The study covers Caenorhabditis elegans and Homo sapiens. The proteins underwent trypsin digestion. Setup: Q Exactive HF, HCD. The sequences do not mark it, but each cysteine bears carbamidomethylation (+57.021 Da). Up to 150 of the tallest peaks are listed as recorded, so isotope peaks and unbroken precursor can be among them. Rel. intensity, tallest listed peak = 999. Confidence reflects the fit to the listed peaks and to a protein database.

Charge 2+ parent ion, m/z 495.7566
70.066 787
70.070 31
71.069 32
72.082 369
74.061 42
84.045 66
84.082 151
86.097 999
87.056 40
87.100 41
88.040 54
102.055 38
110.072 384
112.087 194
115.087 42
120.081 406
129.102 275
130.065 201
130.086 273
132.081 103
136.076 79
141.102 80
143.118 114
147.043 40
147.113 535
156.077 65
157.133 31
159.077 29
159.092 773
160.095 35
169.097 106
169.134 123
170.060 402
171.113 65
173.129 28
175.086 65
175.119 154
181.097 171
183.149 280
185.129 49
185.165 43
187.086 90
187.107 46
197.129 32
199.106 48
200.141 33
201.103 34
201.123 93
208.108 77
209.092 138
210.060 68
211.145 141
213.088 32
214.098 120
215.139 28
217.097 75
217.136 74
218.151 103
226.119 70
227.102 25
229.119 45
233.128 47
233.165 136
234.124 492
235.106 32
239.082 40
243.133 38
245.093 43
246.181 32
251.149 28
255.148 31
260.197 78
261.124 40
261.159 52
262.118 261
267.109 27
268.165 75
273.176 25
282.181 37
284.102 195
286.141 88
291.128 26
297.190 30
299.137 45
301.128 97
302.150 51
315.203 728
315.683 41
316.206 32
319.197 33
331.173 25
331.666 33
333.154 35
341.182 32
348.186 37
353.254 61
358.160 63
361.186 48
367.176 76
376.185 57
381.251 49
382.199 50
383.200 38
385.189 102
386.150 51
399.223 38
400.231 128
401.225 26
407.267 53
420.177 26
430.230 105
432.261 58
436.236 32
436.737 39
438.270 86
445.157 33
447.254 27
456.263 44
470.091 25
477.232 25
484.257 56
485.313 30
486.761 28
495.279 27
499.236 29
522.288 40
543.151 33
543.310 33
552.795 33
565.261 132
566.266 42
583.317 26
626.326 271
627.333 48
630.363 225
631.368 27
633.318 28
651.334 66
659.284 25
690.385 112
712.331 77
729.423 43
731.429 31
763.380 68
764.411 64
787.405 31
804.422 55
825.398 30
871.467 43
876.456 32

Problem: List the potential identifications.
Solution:
1) WNFIDPAK, 0.99

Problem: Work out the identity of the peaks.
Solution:
70.066 immonium P
71.069 immonium P iso1
84.082 immonium K-NH3
86.097 immonium L/I
87.056 immonium N
87.100 immonium L/I iso1
88.040 immonium D
120.081 immonium F
129.102 y1-H2O
130.086 y1-NH3
147.113 y1
159.092 immonium W
160.095 immonium W iso1
200.141 y2-H2O
201.123 y2-NH3
218.151 y2
284.102 b2-NH3
297.190 y3-H2O
301.128 b2
315.203 y3
316.206 y3 iso1
376.185 internal FID
430.230 y4
543.310 y5
659.284 b5-NH3
690.385 y6
787.405 y7-NH3
804.422 y7
Likely co-fragmented peptide: PLAVDLLHPEPQR [z=3] - y1 175.119, b2 211.145, b3 282.181, b4 381.251, y3 400.231, y5 626.326, y6 763.380